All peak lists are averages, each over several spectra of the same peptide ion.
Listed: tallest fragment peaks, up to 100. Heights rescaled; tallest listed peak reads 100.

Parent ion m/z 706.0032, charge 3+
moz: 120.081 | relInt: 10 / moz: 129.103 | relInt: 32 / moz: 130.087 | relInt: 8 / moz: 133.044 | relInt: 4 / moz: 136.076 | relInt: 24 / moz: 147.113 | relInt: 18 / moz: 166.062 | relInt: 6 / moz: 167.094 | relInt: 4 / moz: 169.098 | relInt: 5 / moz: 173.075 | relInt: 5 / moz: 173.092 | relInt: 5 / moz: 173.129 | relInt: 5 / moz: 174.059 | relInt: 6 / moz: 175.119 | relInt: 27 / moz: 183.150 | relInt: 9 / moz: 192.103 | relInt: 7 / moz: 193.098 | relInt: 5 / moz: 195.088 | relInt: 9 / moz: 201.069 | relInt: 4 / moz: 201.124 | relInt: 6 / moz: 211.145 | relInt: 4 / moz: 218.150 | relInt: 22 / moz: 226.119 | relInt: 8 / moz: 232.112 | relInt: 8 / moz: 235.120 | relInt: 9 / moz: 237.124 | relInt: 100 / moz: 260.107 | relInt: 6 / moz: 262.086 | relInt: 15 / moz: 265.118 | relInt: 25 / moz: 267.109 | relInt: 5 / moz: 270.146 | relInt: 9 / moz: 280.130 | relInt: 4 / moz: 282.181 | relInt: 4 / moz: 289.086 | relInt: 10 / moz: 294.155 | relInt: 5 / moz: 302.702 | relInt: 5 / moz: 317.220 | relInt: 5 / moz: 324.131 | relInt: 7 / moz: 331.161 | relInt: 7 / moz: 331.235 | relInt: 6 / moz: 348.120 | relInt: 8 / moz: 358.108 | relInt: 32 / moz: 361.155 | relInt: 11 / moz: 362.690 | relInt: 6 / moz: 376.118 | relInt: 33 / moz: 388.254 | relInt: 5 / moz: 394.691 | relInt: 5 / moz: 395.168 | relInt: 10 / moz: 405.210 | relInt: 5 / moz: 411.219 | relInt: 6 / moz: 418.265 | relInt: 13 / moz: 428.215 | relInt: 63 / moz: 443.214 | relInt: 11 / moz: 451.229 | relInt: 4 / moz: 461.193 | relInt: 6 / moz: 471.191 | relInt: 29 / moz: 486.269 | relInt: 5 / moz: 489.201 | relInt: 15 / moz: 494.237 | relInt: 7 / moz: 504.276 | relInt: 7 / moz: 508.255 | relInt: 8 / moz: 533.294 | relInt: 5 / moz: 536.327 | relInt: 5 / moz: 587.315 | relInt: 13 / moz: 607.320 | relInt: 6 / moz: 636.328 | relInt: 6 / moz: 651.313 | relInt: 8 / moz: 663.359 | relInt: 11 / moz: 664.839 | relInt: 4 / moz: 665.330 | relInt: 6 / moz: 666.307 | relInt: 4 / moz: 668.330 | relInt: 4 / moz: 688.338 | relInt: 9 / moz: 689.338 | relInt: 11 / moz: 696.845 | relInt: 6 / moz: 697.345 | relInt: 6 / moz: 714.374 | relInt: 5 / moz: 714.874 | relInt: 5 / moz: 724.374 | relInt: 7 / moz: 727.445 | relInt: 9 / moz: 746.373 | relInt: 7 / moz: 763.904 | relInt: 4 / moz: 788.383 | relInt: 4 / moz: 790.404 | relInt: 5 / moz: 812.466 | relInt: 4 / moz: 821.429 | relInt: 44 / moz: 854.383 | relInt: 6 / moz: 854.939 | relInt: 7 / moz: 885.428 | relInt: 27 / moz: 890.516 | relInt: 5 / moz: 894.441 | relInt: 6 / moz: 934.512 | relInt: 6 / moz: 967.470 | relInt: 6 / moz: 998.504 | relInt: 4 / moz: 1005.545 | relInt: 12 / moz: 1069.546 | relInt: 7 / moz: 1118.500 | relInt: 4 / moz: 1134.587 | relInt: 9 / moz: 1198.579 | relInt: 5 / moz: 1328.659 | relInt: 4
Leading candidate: TYTC[+57.0215]VVGHEALPHM[+15.9949]VTER
Certainty: 99%
PTMs: carbamidomethylation on C4 and oxidation on M14
Elemental formula: C90H142N26O29S2
Bond coverage: 13 of 17
Order not shown by the fragments: T1-Y2, T3-V5, T16-E17
Assigned peaks: y1 (175.119), y3 (405.210), y4 (504.276), y5 (651.313), y6 (788.383), y6(2+) (394.691), y7 (885.428), y7(2+) (443.214), y8 (998.504), y9 (1069.546), y10 (1198.579), y11(2+) (668.330), y12(2+) (696.845), y13(2+) (746.373), b2 (265.118), b10 (1118.500), y4-H2O (486.269), y5-CH4SO (587.315), y6-CH4SO (724.374), y6-CH4SO(2+) (362.690), y7-CH4SO (821.429), y7-CH4SO(2+) (411.219), y8-CH4SO (934.512), y9-CH4SO (1005.545), y10-CH4SO (1134.587), y11-CH4SO(2+) (636.328), y12-CH4SO (1328.659), y12-CH4SO(2+) (664.839), y12-NH3(2+) (688.338), y13-CH4SO(2+) (714.374), a2 (237.124), int(ALP) (282.181), int(VGH) (294.155), int(GHE) (324.131), int(TC[+57.0215]V) (361.155), int(GHEA) (395.168), int(HEAL) (451.229), imm(C(cam)) (133.044), imm(Y) (136.076), y12-CH4SO(2+) isotope (665.330), y12(2+) isotope (697.345), y13-CH4SO(2+) isotope (714.874)

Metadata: The material is from Escherichia coli. Fragmentation: HCD.